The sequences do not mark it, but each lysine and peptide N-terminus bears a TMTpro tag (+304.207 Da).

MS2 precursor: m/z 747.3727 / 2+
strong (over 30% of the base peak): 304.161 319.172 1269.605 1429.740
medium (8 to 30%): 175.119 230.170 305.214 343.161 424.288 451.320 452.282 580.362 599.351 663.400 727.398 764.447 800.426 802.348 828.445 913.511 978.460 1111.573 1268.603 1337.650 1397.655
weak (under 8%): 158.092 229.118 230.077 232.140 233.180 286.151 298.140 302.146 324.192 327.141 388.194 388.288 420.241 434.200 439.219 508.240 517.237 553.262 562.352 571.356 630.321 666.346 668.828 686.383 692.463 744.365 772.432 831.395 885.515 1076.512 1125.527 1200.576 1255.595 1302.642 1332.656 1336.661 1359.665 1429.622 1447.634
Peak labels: [(319.17, "y(3)"), (175.12, "y(1)"), (800.43, "b(4)"), (452.28, "b(1)"), (305.21, "intact tag"), (978.46, "y(9)-CH4SO"), (424.29, "a(1)"), (1111.57, "b(7)-CH4SO"), (913.51, "b(5)"), (599.35, "b(2)"), (158.09, "y(1)-NH3"), (885.52, "a(5)"), (434.20, "y(4)"), (302.15, "y(3)-NH3"), (686.38, "b(3)"), (831.40, "y(8)-CH4SO"), (232.14, "y(2)"), (772.43, "a(4)"), (571.36, "a(2)"), (630.32, "y(6)-CH4SO"), (517.24, "y(5)-CH4SO"), (744.37, "y(7)-CH4SO")]
Proposed sequence: FFSNLM(+15.99)DSGR
Confidence: high, 99%
Modifications: oxidation on M6; Chemical formula: C59[13C]7H101N15[15N]2O20S; Intensity explained: 34%; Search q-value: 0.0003; Organism: Mus musculus; Order taken from the database: none

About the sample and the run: Biological source: Mus musculus. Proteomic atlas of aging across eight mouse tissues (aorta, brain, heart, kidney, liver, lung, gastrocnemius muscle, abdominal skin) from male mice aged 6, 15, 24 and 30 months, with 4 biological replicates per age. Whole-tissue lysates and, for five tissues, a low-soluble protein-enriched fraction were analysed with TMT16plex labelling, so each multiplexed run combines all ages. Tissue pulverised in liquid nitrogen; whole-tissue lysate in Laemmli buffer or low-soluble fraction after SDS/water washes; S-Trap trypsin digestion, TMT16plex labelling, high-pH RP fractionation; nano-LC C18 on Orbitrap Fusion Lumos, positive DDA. Experimental condition: strain: C57BL/6J; genotype: wild type; mixed in run: ages 6, 15, 24 and 30 months. For digestion, trypsin was used. These spectra were measured on Orbitrap Fusion Lumos.